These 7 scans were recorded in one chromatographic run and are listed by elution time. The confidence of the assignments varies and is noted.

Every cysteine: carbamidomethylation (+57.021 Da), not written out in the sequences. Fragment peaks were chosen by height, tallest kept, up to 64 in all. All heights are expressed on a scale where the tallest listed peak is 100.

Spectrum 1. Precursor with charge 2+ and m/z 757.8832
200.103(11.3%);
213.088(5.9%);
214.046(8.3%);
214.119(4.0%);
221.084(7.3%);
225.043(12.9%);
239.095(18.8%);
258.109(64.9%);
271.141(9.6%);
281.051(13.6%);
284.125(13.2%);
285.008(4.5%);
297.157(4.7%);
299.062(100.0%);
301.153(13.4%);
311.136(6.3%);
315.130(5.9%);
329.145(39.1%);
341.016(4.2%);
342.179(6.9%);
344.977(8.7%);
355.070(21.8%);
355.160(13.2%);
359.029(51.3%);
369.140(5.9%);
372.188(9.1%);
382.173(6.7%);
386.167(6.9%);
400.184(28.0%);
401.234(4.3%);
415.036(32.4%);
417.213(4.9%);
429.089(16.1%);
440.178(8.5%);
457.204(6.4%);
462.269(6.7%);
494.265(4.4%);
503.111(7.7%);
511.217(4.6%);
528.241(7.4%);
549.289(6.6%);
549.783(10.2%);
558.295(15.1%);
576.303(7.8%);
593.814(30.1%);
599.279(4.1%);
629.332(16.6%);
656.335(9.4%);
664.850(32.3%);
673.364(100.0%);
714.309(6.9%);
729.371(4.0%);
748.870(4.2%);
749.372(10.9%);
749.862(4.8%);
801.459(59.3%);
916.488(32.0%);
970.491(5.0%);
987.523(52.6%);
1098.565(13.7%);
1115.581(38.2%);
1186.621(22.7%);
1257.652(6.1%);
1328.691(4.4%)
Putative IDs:
1. GEAAAQADKPNSK(+72.02)R (confidence 0.90)
Labelled peaks:
y5	673.36
b3	258.11
y6	801.46
y8	987.52
b4	329.15
y9	1115.58
y12^2+	664.85
y7	916.49
y10^2+	593.81
b5	400.18
y10	1186.62
y11^2+	629.33
y9^2+	558.30
y9-17	1098.57
a4	301.15
internal AQ	200.10
prec-17^2+	749.37
y9-17^2+	549.78
internal AAQ	271.14
y5-17	656.34
a5	372.19
b6	528.24
internal AAAQ	342.18
internal AQAD	386.17
b8	714.31
y3	462.27
b5-18	382.17
y9-18^2+	549.29
b4-18	311.14
y11	1257.65
internal QAD	315.13
y8-17	970.49
b6-17	511.22
y8^2+	494.27
y12	1328.69
prec-18^2+	748.87
b7	599.28
y13^2+	729.37
internal AAA	214.12

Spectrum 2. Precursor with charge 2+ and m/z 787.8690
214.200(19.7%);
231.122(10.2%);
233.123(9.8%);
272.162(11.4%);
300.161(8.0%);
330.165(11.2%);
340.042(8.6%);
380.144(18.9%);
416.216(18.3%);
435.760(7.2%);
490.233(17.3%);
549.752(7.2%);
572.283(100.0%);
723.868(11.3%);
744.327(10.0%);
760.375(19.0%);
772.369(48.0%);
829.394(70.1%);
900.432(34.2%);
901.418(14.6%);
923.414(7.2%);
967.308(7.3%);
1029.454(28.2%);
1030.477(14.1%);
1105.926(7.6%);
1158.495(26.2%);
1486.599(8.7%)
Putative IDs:
1. SGAK(+72.02)EEAGPGGAGGGGSR isolated at M+1 (confidence 0.40)
Labelled peaks:
y11	829.39
y10	772.37
y12	900.43
y13	1029.45
y14	1158.50
b4	416.22
y6	490.23
internal AK(+72.02)	272.16
internal K(+72.02)E	330.17

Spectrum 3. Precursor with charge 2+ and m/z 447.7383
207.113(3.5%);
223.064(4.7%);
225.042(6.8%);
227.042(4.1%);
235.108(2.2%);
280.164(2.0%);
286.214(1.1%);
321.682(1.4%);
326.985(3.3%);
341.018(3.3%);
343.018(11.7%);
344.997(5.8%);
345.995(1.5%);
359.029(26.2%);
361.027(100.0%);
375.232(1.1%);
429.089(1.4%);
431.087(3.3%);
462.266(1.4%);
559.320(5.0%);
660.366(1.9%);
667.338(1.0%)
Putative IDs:
1. AYTPSK(+72.02)R (confidence 0.40)
Labelled peaks:
y4	559.32
a2	207.11
b2	235.11
y4^2+	280.16
y5	660.37
y5-18^2+	321.68
y3	462.27
y2	375.23

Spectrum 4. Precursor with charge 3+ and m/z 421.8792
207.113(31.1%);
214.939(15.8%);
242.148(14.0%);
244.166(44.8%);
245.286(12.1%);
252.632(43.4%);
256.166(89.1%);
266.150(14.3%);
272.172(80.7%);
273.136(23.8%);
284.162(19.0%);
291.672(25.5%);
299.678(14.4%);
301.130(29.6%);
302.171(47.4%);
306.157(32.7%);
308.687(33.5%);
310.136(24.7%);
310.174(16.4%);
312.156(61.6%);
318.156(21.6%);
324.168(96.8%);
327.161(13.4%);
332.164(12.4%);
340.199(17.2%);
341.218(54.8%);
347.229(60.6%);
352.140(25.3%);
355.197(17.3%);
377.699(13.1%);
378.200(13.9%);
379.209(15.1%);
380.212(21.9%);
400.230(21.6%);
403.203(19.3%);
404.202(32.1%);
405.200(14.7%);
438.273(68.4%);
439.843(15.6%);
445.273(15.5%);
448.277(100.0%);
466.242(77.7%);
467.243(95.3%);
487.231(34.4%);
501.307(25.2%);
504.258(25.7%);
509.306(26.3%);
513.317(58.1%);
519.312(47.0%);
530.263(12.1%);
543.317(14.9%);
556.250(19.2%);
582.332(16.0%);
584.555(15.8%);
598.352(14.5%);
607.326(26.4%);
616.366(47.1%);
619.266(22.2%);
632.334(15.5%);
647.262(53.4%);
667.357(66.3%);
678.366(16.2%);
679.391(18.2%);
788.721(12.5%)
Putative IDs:
1. SVHYCPATK(+72.02)K isolated at M+1 (confidence 0.70)
Labelled peaks:
y3	448.28
b3	324.17
y2	347.23
b5	647.26
y5	616.37
y4	519.31
b4	487.23
y5^2+	308.69
b3-18	306.16
y4-18	501.31
a5	619.27
y5-18	598.35
y5-18^2+	299.68

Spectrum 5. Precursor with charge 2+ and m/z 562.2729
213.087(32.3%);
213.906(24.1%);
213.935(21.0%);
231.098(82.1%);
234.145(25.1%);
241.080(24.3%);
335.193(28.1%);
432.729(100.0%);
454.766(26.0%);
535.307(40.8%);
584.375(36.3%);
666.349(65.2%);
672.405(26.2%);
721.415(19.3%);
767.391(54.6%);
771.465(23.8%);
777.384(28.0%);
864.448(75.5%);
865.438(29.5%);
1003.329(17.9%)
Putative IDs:
1. EEPTMK(+72.02)TSK isolated at M+1 (confidence 0.90)
Labelled peaks:
y7^2+	432.73
a2	231.10
y7	864.45
y5	666.35
y6	767.39
y4	535.31
y3	335.19
y2	234.15
b2-18	241.08

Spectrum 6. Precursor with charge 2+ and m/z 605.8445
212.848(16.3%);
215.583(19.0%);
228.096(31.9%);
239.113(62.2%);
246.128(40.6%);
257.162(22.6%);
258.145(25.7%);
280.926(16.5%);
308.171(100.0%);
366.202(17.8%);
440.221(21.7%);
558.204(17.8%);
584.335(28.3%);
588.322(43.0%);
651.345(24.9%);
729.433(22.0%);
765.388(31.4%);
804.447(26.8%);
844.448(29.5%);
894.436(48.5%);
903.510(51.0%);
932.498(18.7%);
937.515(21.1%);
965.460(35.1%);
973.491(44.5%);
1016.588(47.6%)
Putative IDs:
1. GHLVK(+72.02)SELQK (confidence 0.35)
Labelled peaks:
b3	308.17
y7	903.51
y8	1016.59
y6	804.45
y2-17	258.15
y2-18	257.16

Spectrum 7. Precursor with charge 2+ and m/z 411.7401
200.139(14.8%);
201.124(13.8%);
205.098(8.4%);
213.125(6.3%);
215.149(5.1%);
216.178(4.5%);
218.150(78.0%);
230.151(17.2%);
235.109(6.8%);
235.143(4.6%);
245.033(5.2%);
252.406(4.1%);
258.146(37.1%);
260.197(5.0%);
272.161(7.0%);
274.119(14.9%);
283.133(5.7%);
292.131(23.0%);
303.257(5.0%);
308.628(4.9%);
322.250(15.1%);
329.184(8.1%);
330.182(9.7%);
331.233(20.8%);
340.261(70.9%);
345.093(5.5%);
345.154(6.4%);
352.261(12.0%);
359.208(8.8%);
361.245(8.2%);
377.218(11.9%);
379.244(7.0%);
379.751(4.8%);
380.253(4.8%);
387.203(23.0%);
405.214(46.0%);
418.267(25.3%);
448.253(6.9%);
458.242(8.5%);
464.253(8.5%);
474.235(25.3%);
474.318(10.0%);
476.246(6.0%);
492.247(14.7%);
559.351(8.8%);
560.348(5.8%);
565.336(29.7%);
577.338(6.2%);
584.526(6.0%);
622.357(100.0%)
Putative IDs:
1. K(+72.02)GFSIAK (confidence 0.90)
Labelled peaks:
y6	622.36
y2	218.15
b3	405.21
b2	258.15
y5	565.34
y4	418.27
b4-18	474.24
internal GFS	292.13
b3-18	387.20
y3	331.23
a2	230.15
internal GFS-18	274.12
y2-18	200.14
b4	492.25
y2-17	201.12
a3	377.22
a4	464.25
internal GF	205.10
internal SIA	272.16
internal FS	235.11

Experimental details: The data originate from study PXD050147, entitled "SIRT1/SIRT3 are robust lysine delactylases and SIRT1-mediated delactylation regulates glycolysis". This one is from Homo sapiens. Sample conditions: strain: HepG2; material: cells; health: hepatoblastoma; genotype: SIRT1 knockout; extract: lysine lactylation peptide enrichment (pan anti-Kla). The peptides result from digestion with trypsin. MS/MS on Q Exactive HF, fragmentation by HCD.